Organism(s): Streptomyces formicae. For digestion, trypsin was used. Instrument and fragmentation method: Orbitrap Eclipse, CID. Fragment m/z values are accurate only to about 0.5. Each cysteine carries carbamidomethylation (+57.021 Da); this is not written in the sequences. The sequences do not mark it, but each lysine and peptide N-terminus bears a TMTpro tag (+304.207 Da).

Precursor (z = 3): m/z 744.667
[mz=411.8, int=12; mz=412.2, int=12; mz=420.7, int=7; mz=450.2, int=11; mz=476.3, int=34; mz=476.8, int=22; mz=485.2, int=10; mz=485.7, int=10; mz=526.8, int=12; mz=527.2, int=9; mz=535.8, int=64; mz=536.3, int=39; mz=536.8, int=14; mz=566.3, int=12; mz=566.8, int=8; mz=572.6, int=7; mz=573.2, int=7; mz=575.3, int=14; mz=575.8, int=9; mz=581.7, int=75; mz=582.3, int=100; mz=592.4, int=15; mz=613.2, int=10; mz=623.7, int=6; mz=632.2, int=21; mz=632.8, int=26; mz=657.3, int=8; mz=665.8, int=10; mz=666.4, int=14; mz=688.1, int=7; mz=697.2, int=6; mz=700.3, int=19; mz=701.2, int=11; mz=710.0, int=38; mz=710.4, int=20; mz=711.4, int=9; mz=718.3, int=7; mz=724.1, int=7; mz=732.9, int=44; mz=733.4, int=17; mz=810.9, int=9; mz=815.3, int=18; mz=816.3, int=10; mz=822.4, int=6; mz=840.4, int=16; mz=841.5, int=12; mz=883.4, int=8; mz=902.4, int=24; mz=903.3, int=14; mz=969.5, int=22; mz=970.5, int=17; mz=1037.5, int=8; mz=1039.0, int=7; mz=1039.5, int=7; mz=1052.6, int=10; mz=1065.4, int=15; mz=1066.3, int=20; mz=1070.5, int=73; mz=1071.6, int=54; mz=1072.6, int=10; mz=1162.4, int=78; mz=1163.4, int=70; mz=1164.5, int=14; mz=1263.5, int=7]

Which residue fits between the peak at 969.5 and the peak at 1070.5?
The difference is 101.0, which corresponds to threonine (T), residue mass 101.0.

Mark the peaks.
450.2 y3 | 613.2 y4 | 700.3 y5 | 815.3 y6 | 902.4 y7 | 1065.4 y8 | 1162.4 y9 | 581.7 y9++ | 1263.5 y10 | 632.2 y10++ | 697.2 y11++ | 592.4 b2 | 840.4 b4 | 420.7 b4++ | 969.5 b5 | 1070.5 b6 | 535.8 b6++ | 665.8 b8++ | 810.9 b11++ | 822.4 b4-H2O | 1052.6 b6-H2O | 575.3 b7-H2O++ or b2-NH3 | 701.2 y5 M+1 | 816.3 y6 M+1 | 903.3 y7 M+1 | 970.5 b5 M+1 | 1071.6 b6 M+1 | 1163.4 y9 M+1

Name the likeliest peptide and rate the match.
#1 TWFTETPYSDSYCDR (confident)

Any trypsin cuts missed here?
Count: 0.